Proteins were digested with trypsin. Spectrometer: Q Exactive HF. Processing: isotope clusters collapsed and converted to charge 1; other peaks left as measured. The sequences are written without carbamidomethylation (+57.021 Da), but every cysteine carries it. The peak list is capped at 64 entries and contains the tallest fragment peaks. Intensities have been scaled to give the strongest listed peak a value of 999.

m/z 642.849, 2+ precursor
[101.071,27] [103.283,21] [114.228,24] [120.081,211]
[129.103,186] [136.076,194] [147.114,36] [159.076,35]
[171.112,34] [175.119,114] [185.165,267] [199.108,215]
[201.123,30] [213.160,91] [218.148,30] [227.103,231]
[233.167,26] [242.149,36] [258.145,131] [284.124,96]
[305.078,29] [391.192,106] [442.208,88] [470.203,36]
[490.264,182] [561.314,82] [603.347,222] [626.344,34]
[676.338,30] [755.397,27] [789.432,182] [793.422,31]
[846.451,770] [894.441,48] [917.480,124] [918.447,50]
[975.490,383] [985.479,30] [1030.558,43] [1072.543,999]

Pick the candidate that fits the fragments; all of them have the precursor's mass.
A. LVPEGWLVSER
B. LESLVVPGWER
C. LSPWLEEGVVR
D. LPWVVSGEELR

(A)

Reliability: very high
Annotation: 175.119 y1; 185.165 a2; 199.108 int(PE-CO); 213.160 b2; 227.103 int(PE); 284.124 int(PEG); 391.192 y3; 470.203 int(PEGW); 490.264 y4; 603.347 y5; 789.432 y6; 846.451 y7; 975.490 y8; 1072.543 y9